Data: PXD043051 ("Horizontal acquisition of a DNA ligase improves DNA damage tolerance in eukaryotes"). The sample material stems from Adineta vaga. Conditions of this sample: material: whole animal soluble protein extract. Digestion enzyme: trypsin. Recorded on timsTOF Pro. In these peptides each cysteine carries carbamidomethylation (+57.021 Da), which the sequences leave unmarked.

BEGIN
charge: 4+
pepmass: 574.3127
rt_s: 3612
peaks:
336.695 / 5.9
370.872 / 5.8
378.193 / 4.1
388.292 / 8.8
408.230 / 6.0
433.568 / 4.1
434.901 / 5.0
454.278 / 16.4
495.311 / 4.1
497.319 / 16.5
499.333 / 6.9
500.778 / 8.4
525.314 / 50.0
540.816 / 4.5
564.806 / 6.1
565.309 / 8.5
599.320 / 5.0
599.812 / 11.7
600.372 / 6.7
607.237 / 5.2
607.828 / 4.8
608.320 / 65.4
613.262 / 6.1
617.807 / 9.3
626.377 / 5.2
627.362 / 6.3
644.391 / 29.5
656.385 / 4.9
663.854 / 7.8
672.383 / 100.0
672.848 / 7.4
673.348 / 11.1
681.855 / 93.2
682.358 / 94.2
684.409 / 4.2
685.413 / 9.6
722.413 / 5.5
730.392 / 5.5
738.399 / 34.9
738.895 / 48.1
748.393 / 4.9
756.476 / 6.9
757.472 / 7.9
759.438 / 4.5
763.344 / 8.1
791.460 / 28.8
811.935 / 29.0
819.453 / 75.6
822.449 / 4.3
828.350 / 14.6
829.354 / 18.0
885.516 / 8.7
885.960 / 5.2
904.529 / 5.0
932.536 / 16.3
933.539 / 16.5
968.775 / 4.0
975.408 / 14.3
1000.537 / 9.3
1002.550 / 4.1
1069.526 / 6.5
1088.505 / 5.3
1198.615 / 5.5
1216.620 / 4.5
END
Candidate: RPLSAFFLFSQDERPDIKK
Confidence: 99%
Modifications: none
Mass error: -0.1 ppm
Explained intensity: 79%
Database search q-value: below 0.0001
Precursor neutral mass: 2293.222 Da
Order not shown by the fragments: R1-S4, P15-D16, I17-K19
Ion assignments: 336.695 = b6++, 388.292 = y3, 408.230 = internal-FFL, 454.278 = b4, 497.319 = a5, 500.778 = y8++, 525.314 = b5, 564.806 = y9++, 565.309 = y9++ M+1, 599.320 = y10-H2O++, 599.812 = y10-NH3++, 600.372 = y5, 608.320 = y10++, 644.391 = a6, 672.383 = b6, 672.848 = y11-H2O++, 673.348 = y11-NH3++, 681.855 = y11++, 682.358 = y11++ M+1, 738.399 = y12++, 738.895 = y12++ M+1, 756.476 = y6, 791.460 = a7, 811.935 = y13++, 819.453 = b7, 885.516 = y7, 932.536 = b8, 933.539 = b8 M+1, 1000.537 = y8, 1198.615 = y10-NH3